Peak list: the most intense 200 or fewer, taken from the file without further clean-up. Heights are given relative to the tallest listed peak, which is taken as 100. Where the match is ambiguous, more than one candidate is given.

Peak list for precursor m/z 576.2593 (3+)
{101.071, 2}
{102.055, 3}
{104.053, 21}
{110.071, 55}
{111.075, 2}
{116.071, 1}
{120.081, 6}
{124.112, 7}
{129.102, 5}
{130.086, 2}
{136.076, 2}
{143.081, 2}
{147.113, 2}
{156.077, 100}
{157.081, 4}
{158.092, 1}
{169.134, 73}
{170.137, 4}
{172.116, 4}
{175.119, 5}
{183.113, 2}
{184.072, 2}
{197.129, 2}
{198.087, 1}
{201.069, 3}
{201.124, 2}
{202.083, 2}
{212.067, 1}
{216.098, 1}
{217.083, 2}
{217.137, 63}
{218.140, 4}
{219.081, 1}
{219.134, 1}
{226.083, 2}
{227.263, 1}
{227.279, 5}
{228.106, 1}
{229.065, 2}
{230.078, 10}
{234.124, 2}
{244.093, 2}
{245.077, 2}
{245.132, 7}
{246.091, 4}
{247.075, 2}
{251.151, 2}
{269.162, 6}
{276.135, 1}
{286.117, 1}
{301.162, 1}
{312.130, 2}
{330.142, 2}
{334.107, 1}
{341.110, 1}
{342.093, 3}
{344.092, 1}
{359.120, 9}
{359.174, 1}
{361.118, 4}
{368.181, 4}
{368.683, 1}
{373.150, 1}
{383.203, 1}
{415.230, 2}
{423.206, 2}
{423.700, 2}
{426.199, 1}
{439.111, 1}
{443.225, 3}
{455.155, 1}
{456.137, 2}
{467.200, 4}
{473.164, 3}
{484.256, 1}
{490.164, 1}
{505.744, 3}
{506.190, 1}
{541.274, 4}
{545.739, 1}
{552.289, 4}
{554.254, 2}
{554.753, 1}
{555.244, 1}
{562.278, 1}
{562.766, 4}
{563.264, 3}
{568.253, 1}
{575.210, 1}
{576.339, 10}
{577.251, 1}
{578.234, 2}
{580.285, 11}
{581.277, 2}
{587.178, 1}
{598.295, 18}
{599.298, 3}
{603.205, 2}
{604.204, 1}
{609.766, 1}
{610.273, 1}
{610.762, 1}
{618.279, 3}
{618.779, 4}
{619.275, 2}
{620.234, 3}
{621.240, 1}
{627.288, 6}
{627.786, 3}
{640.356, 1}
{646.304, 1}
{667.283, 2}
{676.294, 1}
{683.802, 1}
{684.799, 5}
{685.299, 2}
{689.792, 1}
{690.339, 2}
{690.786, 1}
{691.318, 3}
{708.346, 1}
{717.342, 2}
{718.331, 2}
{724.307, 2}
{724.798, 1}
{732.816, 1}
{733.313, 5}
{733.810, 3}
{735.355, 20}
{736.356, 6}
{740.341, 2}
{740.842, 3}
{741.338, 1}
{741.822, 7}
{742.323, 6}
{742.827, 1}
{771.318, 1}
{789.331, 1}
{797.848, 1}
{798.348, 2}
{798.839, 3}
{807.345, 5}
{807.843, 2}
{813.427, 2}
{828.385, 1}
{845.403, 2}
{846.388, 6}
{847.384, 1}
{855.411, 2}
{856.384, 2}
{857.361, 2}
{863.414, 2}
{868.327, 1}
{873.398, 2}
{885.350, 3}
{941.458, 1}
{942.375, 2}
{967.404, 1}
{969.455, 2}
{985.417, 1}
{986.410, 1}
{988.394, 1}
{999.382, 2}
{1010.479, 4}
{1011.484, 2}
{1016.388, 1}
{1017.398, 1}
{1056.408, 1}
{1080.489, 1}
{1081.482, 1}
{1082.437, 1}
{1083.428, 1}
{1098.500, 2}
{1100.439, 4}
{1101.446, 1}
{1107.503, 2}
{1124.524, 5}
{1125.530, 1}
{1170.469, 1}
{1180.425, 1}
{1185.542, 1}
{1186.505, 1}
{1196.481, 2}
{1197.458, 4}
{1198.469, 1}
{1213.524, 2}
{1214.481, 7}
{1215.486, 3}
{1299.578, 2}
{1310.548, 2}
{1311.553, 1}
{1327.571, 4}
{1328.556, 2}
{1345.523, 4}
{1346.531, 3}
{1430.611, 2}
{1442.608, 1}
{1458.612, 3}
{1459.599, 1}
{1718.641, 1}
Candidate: IMNDENFQHGGTNIH
P(correct): 99%
Mods: none | Precursor error: +1.8 ppm | Matched intensity: 62% | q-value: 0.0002 | Neutral mass: 1725.756 Da | Specificity: one end was not made by the enzyme | Order taken from the database: none
Fragment ions: 101.071 Imm-Q | 102.055 Imm-E | 104.053 Imm-M | 110.071 Imm-H | 111.075 Imm-H+i | 120.081 Imm-F | 156.077 y1 | 157.081 y1+i | 198.087 internal TN-H2O | 202.083 internal ND-CO | 216.098 internal TN | 217.083 internal DE-CO | 217.137 a2 | 218.140 a2+i | 226.083 internal EN-H2O | 230.078 internal ND | 244.093 internal EN | 245.077 internal DE | 245.132 b2 | 246.091 internal MN | 251.151 y2-H2O | 269.162 y2 | 276.135 internal FQ | 330.142 internal GGTN | 341.110 internal NDE-H2O | 359.120 internal NDE | 359.174 b3 | 361.118 internal MND | 368.181 y7^2 | 368.683 y7^2+i | 383.203 y3 | 423.206 y8-H2O^2 | 423.700 y8-NH3^2 | 473.164 internal NDEN | 484.256 y4 | 490.164 internal MNDE | 505.744 y9^2 | 506.190 internal DENF | 541.274 y5 | 554.254 y10-NH3^2 | 554.753 y10-NH3^2+i | 562.766 y10^2 | 563.264 y10^2+i | 580.285 y6-H2O | 598.295 y6 | 599.298 y6+i | 618.279 y11-H2O^2 | 618.779 y11-NH3^2 | 619.275 y11-NH3^2+i | 627.288 y11^2 | 627.786 y11^2+i | 676.294 y12-NH3^2 | 684.799 y12^2 | 685.299 y12^2+i | 717.342 y7-H2O | 718.331 y7-NH3 | 732.816 y13-H2O^2 | 733.313 y13-NH3^2 | 733.810 y13-NH3^2+i | 735.355 y7 | 736.356 y7+i | 741.822 y13^2 | 742.323 y13^2+i | 742.827 y13^2+2i | 807.345 y14^2 | 807.843 y14^2+i | 845.403 y8-H2O | 846.388 y8-NH3 | 863.414 y8 | 1010.479 y9 | 1011.484 y9+i | 1107.503 y10-NH3 | 1124.524 y10 | 1125.530 y10+i | 1186.505 b10 | 1430.611 a13 | 1458.612 b13

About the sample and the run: Protease used: trypsin. How were the ions fragmented? By HCD.